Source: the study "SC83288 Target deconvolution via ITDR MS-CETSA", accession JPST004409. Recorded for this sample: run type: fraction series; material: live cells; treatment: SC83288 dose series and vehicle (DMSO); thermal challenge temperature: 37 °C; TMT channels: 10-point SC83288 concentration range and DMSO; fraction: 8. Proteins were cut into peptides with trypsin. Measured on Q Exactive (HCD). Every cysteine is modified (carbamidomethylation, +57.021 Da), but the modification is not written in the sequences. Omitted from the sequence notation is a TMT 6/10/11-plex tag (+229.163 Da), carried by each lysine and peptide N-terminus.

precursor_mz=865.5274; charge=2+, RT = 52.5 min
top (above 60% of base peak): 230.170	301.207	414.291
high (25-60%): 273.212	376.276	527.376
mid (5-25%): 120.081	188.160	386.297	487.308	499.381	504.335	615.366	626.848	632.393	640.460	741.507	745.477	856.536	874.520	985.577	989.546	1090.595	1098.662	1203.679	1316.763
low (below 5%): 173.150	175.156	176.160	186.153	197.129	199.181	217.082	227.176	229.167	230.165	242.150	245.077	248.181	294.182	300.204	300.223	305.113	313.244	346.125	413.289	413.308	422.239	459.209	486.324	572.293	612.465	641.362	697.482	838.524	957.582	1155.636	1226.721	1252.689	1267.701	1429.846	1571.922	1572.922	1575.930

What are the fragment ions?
{"y1": 376.28, "y2": 504.34, "y3": 632.39, "y4": 745.48, "y5": 874.52, "y6": 989.55, "y7": 1090.60, "y8": 1203.68, "y9": 1316.76, "y10": 1429.85, "b1": 301.21, "b2": 414.29, "b3": 527.38, "b4": 640.46, "b5": 741.51, "b6": 856.54, "b7": 985.58, "b8": 1098.66, "b9": 1226.72, "y2-H2O": 486.32, "y2-NH3": 487.31, "y3-NH3": 615.37, "b6-H2O": 838.52, "a1": 273.21, "a2": 386.30, "a3": 499.38, "a4": 612.47, "a7": 957.58, "int IL-CO": 199.18, "int TD": 217.08, "int IL": 227.18, "int LQ": 242.15, "int DE": 245.08, "int TDE": 346.13, "int LTDE": 459.21, "intact tag": 230.17}

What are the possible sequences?
AILLTDELQQK (0.99)

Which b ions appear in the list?
b1, b2, b3, b4, b5, b6, b7, b8 and b9.

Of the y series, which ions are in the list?
y1, y2, y3, y4, y5, y6, y7, y8, y9 and y10.